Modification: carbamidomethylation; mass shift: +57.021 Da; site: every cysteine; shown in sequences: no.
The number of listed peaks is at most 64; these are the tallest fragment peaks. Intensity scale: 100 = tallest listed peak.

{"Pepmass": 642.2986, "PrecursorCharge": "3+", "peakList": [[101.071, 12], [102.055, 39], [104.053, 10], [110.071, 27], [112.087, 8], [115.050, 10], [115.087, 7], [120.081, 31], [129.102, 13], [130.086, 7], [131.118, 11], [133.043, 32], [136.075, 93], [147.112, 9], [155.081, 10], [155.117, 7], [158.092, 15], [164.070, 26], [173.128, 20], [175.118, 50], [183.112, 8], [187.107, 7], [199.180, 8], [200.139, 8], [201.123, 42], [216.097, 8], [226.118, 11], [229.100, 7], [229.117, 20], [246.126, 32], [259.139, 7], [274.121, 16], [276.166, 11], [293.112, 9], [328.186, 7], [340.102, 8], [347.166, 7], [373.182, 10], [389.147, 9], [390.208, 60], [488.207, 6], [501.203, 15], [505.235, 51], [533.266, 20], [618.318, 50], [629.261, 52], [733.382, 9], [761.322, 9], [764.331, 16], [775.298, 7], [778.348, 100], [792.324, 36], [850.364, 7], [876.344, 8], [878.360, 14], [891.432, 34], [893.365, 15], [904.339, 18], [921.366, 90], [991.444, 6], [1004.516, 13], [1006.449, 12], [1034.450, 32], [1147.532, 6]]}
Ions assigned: 175.118 [y1 +R] | 276.166 [y2 +T] | 390.208 [y3 +N] | 505.235 [y4 +D] | 618.318 [y5 +L] | 778.348 [y6 +C] | 891.432 [y7 +L] | 1004.516 [y8 +L] | 115.050 [b1 +(carb)-A] | 501.203 [b4 +DRD] | 629.261 [b5 +Q] | 792.324 [b6 +Y] | 921.366 [b7 +E] | 1034.450 [b8 +L] | 1147.532 [b9 +L] | 158.092 [y1-NH3] | 259.139 [y2-NH3] | 373.182 [y3-NH3] | 488.207 [y4-NH3] | 761.322 [y6-NH3] | 775.298 [b6-NH3] | 904.339 [b7-NH3] | 764.331 [a6] | 893.365 [a7] | 1006.449 [a8] | 201.123 [internal LD-CO] | 216.097 [internal NT] | 229.117 [internal LD] | 246.126 [internal LC-CO] | 274.121 [internal LC] | 293.112 [internal YE] | 389.147 [internal CLD] | 101.071 [imm(Q)] | 102.055 [imm(E)] | 112.087 [imm(R-NH3)] | 133.043 [imm(C(cam))] | 136.075 [imm(Y)]
Best match: (carb)-ADRDQYELLCLDNTR 0.90
Mods: carbamylation on the N-terminus; Calculated mass: 1923.8745 Da; Error: -0.3 ppm; Bonds covered: 12 of 14; Stretches of unproven order: D2-D4

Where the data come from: The sample material stems from Rattus norvegicus. Sample conditions: method: nanoLC-MS/MS, data-dependent acquisition, label-free. Peptides were produced with trypsin as the protease.